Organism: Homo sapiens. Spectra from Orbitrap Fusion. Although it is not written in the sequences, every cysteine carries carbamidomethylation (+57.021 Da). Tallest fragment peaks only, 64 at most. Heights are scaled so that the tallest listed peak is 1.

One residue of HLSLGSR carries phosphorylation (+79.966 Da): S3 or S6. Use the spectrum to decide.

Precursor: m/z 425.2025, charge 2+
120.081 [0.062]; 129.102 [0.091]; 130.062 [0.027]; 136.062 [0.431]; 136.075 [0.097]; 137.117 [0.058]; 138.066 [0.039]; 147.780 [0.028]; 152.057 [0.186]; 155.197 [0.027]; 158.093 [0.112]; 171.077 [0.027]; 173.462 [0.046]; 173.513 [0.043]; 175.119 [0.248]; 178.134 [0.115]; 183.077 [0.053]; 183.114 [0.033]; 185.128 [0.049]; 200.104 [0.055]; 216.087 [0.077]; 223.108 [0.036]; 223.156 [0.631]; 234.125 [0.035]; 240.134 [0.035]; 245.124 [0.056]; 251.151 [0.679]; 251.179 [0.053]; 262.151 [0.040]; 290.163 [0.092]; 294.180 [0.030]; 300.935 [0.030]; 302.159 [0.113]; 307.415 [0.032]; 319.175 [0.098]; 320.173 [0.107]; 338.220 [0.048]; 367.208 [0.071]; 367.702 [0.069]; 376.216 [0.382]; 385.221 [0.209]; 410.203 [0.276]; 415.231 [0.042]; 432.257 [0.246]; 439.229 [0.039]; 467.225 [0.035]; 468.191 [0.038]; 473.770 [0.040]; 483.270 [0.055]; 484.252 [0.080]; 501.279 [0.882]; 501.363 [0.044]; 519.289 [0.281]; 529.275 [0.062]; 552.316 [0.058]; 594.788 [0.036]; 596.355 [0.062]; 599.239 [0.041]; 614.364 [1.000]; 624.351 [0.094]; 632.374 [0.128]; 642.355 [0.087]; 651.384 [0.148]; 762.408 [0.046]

For y2 at 262.151, y3 at 319.175 and y4 at 432.257, S3 gives a match and placement on S6 gives none. The modification is located at S3, i.e. HLS[Phospho]LGSR.

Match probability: 99%
Peak identities:
| m/z | ion |
|---|---|
| 158.093 | y1-17 |
| 175.119 | y1 |
| 223.156 | a2 |
| 245.124 | y2-17 |
| 251.151 | b2 |
| 262.151 | y2 |
| 319.175 | y3 |
| 320.173 | b3-98 |
| 376.216 | p-98(2+) |
| 415.231 | y4-17 |
| 432.257 | y4 |
| 501.279 | y5-98 |
| 614.364 | y6-98 |